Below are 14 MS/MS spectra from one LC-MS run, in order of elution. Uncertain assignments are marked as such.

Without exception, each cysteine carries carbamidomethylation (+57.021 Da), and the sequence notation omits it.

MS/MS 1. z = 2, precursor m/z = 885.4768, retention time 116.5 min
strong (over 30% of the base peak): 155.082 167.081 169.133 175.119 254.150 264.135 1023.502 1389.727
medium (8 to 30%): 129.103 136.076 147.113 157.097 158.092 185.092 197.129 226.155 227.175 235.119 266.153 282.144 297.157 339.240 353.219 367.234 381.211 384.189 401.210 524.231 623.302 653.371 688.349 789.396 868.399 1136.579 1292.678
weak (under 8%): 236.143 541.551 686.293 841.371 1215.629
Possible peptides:
1. PSPVPGVIPHTGMVPER | very strong
Molecular formula: C79H128N22O22S
Calculated monoisotopic mass: 1768.9294 Da
Bonds covered: 10 of 16
Order not fixed by the main ion series: P1-S2, G6-V7, P9-H10, G12-V14, P15-E16
Assigned peaks: y1+ at 175.119, y3+ at 401.210, y6+ at 688.349, y7+ at 789.396, y9+ at 1023.502, y10+ at 1136.579, y12+ at 1292.678, y13+ at 1389.727, b2+ at 185.092, b3+ at 282.144, b4+ at 381.211, y1-NH3+ at 158.092, y3-NH3+ at 384.189, b2-H2O+ at 167.081, b3-H2O+ at 264.135, a2+ at 157.097, a3+ at 254.150, a4+ at 353.219, int(PG) at 155.082, int(PV-CO) at 169.133, int(PV) at 197.129, int(PH) at 235.119, int(PGVI) at 367.234, int(PHTGM) at 524.231

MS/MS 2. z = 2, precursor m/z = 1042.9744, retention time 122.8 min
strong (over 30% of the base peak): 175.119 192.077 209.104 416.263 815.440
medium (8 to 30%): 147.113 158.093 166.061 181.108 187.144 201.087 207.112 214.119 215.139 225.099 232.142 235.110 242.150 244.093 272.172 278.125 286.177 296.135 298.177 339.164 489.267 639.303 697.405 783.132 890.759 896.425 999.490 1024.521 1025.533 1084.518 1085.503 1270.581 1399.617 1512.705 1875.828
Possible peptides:
1. AHSFEIEADTSSWGEYVR as its M+1 isotope | strong
Molecular formula: C92H130N24O32
Calculated monoisotopic mass: 2082.9283 Da
Bonds covered: 8 of 17
Order not fixed by the main ion series: A1-H2, F4-E5, A8-D9, T10-S11, S12-V17
Assigned peaks: y1+ at 175.119, y7+ at 896.425, y9+ at 1084.518, y11+ at 1270.581, y12+ at 1399.617, y13+ at 1512.705, y16+ at 1875.828, b2+ at 209.104, b3+ at 296.135, y1-NH3+ at 158.093, b3-H2O+ at 278.125, a2+ at 181.108, int(EA) at 201.087, int(SF-CO) at 207.112, int(HS) at 225.099, int(SF) at 235.110

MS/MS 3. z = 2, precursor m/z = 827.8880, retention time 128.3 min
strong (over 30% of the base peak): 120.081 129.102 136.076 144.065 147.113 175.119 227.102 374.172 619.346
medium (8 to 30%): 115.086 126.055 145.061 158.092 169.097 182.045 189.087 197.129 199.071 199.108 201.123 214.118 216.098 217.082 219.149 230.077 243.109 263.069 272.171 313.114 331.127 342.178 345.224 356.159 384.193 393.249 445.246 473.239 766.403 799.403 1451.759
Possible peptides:
1. DTNDSGAVEFPEFVK | strong
Molecular formula: C73H107N17O27
Calculated monoisotopic mass: 1653.7522 Da
Bonds covered: 5 of 14
Order not fixed by the main ion series: D1-T2, D4-F10, P11-E12, F13-V14
Assigned peaks: y1+ at 147.113, y3+ at 393.249, y5+ at 619.346, b2+ at 217.082, b3+ at 331.127, y1-H2O+ at 129.102, b2-H2O+ at 199.071, b3-H2O+ at 313.114, a2+ at 189.087, int(SGA) at 216.098, int(EFP-H2O) at 356.159, int(EFP) at 374.172, int(VEFP) at 473.239, imm. F at 120.081

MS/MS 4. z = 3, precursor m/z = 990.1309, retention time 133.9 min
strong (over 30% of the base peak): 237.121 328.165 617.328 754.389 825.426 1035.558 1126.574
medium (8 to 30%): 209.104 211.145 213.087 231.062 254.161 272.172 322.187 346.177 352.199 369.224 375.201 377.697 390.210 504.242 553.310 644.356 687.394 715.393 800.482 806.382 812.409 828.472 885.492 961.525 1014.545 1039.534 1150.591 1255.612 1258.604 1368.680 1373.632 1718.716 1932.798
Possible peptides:
1. RPSVGFALGEEDDDDDVDPIAHLEAER as its M+1 isotope | very strong
Molecular formula: C125H191N35O49
Calculated monoisotopic mass: 2966.3530 Da
Bonds covered: 16 of 26
Order not fixed by the main ion series: R1-P2, S3-F6, E11-D12, P19-I20, A25-R27
Assigned peaks: y3+ at 375.201, y4+ at 504.242, y5+ at 617.328, y6+ at 754.389, y6++ at 377.697, y7+ at 825.426, y9+ at 1035.558, y10+ at 1150.591, b2+ at 254.161, b6+ at 644.356, b7+ at 715.393, b8+ at 828.472, b9+ at 885.492, b10+ at 1014.545, b12+ at 1258.604, b13+ at 1373.632, b16+ at 1718.716, b18+ at 1932.798, b11-NH3+ at 1126.574, a7+ at 687.394, a8+ at 800.482, int(AH) at 209.104, int(PI) at 211.145, int(DP) at 213.087, int(DD) at 231.062, int(IAH) at 322.187

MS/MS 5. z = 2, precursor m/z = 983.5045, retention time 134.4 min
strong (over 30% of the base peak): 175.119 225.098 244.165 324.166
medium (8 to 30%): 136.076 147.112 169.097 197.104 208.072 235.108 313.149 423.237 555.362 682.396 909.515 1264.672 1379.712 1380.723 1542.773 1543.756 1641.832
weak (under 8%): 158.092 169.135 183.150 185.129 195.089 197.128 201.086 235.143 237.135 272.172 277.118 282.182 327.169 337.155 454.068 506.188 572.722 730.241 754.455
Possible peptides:
1. SHVVYDNTYMSLPALVR as its M+1 isotope | strong
Molecular formula: C88H137N23O26S
Calculated monoisotopic mass: 1963.9826 Da
Bonds covered: 6 of 16
Order not fixed by the main ion series: S1-H2, Y5-D6, N7-L12, P13-V16
Assigned peaks: y1+ at 175.119, y5+ at 555.362, y11+ at 1264.672, y13+ at 1542.773, y14+ at 1641.832, b2+ at 225.098, b3+ at 324.166, b4+ at 423.237, y1-NH3+ at 158.092, a2+ at 197.104, int(PA) at 169.097, int(AL) at 185.129, int(HV) at 237.135, int(LPA) at 282.182, imm. Y at 136.076

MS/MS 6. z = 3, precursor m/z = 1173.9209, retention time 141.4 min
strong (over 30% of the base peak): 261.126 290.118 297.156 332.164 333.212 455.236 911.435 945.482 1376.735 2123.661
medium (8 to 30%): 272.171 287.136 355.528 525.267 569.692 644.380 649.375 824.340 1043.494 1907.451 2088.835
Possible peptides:
1. LM[+15.9949]AATALDAAGSAAPAAGGEGGEGKPAAGGFSNLLDSVK as its M+3 isotope | weak
2. LM[+15.9949]AATALDAAGSAAPAAGGEGGEGKPAAGGFSN[+0.9840]LLDSVK as its M+2 isotope | very weak
Assigned peaks under the best match: y3+ at 333.212, b2+ at 261.126, b3+ at 332.164, b10+ at 945.482, int(AAGS) at 287.136, int(M[+15.9949]AA) at 290.118, int(PAAG) at 297.156

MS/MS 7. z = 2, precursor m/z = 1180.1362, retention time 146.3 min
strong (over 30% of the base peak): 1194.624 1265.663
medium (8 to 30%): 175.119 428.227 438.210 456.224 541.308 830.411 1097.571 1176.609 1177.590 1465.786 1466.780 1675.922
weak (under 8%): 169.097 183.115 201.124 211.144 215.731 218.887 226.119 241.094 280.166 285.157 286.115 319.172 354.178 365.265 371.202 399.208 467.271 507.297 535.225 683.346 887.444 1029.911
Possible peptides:
1. LGGGGGGINPLSIAPPLGPSGAGAASGR as its M+1 isotope | strong
Molecular formula: C101H168N32O33
Calculated monoisotopic mass: 2357.2452 Da
Bonds covered: 11 of 27
Order not fixed by the main ion series: L1-G4, I8-N9, P10-L11, S12-I13, P16-L17, P19-A25, S26-G27
Assigned peaks: y1+ at 175.119, y3+ at 319.172, y10+ at 830.411, y11+ at 887.444, y13+ at 1097.571, y14+ at 1194.624, y15+ at 1265.663, y17+ at 1465.786, y19+ at 1675.922, b4+ at 285.157, b7+ at 456.224, b9+ at 683.346, y14-H2O+ at 1176.609, y14-NH3+ at 1177.590, b7-H2O+ at 438.210, a7+ at 428.227, int(AP) at 169.097, int(LS-H2O) at 183.115, int(LS) at 201.124, int(PL) at 211.144, y17+ 13C at 1466.780

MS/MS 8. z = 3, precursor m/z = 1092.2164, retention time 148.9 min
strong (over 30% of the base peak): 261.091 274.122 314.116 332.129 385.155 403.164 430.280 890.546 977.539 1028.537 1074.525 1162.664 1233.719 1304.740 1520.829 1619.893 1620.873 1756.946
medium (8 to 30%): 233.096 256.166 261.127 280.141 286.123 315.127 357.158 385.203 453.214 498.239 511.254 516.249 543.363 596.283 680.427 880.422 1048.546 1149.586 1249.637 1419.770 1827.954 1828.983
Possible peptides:
1. EMAALLM[+15.9949]AEGGPGMAAHVTDAAGNTPLHLAALR as its M+1 isotope | very strong
Molecular formula: C139H229N41O44S3
Calculated monoisotopic mass: 3272.6104 Da
Bonds covered: 18 of 32
Order not fixed by the main ion series: E1-M2, L6-M7, A8-E9, G10-A15, G23-T25, P26-L27, A30-R33
Assigned peaks: y4+ at 430.280, y5+ at 543.363, y6+ at 680.427, y8+ at 890.546, y11+ at 1162.664, y12+ at 1233.719, y13+ at 1304.740, y14+ at 1419.770, y15+ at 1520.829, y16+ at 1619.893, y17+ at 1756.946, y18+ at 1827.954, y24++ at 1149.586, y26++ at 1249.637, b2+ at 261.091, b3+ at 332.129, b4+ at 403.164, b5+ at 516.249, b3-H2O+ at 314.116, b4-H2O+ at 385.155, b5-H2O+ at 498.239, a2+ at 233.096, int(AAL) at 256.166, int(LM[+15.9949]) at 261.127, int(MAA) at 274.122, int(AAH) at 280.141, int(PGM) at 286.123, int(PGMA) at 357.158

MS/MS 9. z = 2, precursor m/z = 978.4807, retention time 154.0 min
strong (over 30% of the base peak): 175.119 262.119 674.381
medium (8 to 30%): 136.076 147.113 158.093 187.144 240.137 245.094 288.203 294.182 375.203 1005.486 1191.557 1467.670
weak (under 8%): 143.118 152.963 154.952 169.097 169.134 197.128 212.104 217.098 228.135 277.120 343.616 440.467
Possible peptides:
1. FNILFEGESEDGLSELR as its M+1 isotope | very strong
Molecular formula: C86H131N21O31
Calculated monoisotopic mass: 1953.9320 Da
Bonds covered: 8 of 16
Order not fixed by the main ion series: F1-N2, F5-E6, G7-E8, S9-D11, G12-E15
Assigned peaks: y1+ at 175.119, y2+ at 288.203, y6+ at 674.381, y9+ at 1005.486, y11+ at 1191.557, y13+ at 1467.670, b2+ at 262.119, b3+ at 375.203, y1-NH3+ at 158.093, b2-NH3+ at 245.094, int(NI) at 228.135, int(FE) at 277.120

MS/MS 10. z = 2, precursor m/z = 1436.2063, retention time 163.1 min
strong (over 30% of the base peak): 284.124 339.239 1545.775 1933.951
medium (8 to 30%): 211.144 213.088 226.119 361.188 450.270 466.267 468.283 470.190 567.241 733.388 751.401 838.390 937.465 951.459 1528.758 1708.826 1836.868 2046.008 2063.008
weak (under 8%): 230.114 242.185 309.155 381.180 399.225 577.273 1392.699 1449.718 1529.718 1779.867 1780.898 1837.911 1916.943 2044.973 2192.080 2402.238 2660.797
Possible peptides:
1. ADPDAPLKEPGAYPGPLTELNFWSER as its M+1 isotope | strong
Molecular formula: C131H192N32O41
Calculated monoisotopic mass: 2869.3923 Da
Bonds covered: 12 of 25
Order not fixed by the main ion series: A1-P3, D4-A5, L7-K8, P14-E19, N21-F22, W23-R26
Assigned peaks: y4+ at 577.273, y6+ at 838.390, y7+ at 951.459, y13+ at 1545.775, y14+ at 1708.826, y15+ at 1779.867, y16+ at 1836.868, y17+ at 1933.951, y18+ at 2063.008, b3+ at 284.124, b5+ at 470.190, b6+ at 567.241, b9+ at 937.465, y13-NH3+ at 1528.758, y17-NH3+ at 1916.943, y18-H2O+ at 2044.973, int(PL) at 211.144, int(DP) at 213.088, int(PGA) at 226.119, int(LK) at 242.185, int(PLK) at 339.239, int(PDAP) at 381.180, int(PGPLT) at 466.267, int(PLKE) at 468.283

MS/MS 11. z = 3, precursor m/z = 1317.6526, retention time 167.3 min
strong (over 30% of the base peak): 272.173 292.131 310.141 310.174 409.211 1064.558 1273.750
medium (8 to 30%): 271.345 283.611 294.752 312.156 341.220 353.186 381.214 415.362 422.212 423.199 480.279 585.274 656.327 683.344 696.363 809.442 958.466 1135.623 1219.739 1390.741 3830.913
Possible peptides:
1. DPPVPPSASSGVQFACALYTGQNVNPASAPSAITDAVYK as its M+3 isotope | weak
2. DPPVPPSASSGVQFACALYTGQN[+0.9840]VNPASAPSAITDAVYK as its M+2 isotope | very weak
Assigned peaks under the best match: y2+ at 310.174, y4+ at 480.279, y6+ at 696.363, y7+ at 809.442, y10+ at 1064.558, y14+ at 1390.741, b3+ at 310.141, b4+ at 409.211, b3-H2O+ at 292.131, a4+ at 381.214, int(PPSA) at 353.186

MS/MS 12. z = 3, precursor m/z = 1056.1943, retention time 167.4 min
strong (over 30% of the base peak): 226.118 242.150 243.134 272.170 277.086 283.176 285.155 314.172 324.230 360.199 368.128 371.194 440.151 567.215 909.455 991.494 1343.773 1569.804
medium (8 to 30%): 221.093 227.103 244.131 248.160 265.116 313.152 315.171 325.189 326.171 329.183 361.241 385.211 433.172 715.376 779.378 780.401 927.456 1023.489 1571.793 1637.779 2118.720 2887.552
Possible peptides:
1. GYM[+15.9949]EYIN[+0.9840]GLPLISQPEVFGLHENADITK as its M+1 isotope | weak
2. GYM[+15.9949]EYINGLPLISQPEVFGLHENADITK as its M+2 isotope | very weak
Assigned peaks under the best match: y2+ at 248.160, y3+ at 361.241, y8+ at 927.456, y14+ at 1569.804, b2+ at 221.093, b3+ at 368.128, y8-H2O+ at 909.455, b4-CH4SO+ at 433.172

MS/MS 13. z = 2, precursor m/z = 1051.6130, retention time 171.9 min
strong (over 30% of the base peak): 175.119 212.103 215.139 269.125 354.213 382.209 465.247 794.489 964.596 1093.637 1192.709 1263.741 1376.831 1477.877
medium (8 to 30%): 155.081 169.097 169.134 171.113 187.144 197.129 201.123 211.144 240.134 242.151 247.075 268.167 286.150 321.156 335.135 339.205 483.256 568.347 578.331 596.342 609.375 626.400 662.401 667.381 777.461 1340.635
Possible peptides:
1. ELPGGGLTLAVEGLPAPGLALR as its M+1 isotope | strong
Molecular formula: C95H161N25O28
Calculated monoisotopic mass: 2100.1943 Da
Bonds covered: 9 of 21
Order not fixed by the main ion series: E1-L7, G13-L14, P15-A16, P17-L21
Assigned peaks: y1+ at 175.119, y6+ at 626.400, y8+ at 794.489, y10+ at 964.596, y11+ at 1093.637, y12+ at 1192.709, y13+ at 1263.741, y14+ at 1376.831, y15+ at 1477.877, y6-NH3+ at 609.375, y8-NH3+ at 777.461, a2+ at 215.139, int(PG) at 155.081, int(PA) at 169.097, int(GL) at 171.113, int(LP) at 211.144, int(PGG) at 212.103, int(GLA) at 242.151, int(LPG) at 268.167, int(PGGG) at 269.125, int(GLPA) at 339.205, int(PGGGL) at 382.209, int(PGGGLT) at 483.256

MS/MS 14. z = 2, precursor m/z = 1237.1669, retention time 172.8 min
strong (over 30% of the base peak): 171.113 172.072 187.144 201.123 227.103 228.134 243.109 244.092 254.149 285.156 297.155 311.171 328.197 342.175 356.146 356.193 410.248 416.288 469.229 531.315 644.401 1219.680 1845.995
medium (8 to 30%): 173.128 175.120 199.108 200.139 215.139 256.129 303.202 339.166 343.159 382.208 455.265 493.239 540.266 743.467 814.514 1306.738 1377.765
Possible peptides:
1. VAGNIATPEEIASLEYAVLDLGVK as its M+1 isotope | strong
Molecular formula: C111H182N26O37
Calculated monoisotopic mass: 2471.3159 Da
Bonds covered: 14 of 23
Order not fixed by the main ion series: V1-A2, A6-T7, P8-I11, L14-Y16, G22-K24
Assigned peaks: y3+ at 303.202, y4+ at 416.288, y5+ at 531.315, y6+ at 644.401, y7+ at 743.467, y8+ at 814.514, y11+ at 1219.680, y12+ at 1306.738, y13+ at 1377.765, y17+ at 1845.995, b2+ at 171.113, b3+ at 228.134, b4+ at 342.175, b5+ at 455.265, a3+ at 200.139, int(AGN) at 243.109, int(GNI) at 285.156, int(PEE) at 356.146, int(AGNI) at 356.193, int(PEEI) at 469.229, int(PEEIA) at 540.266

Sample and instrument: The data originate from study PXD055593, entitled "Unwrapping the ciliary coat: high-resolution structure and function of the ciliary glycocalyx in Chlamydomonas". The origin of the sample is Chlamydomonas reinhardtii. Recorded for this sample: strain: M32; genotype: wild type; material: isolated cilia. enzyme=trypsin. The mass spectrometer used was Q Exactive HF, with HCD as the fragmentation method.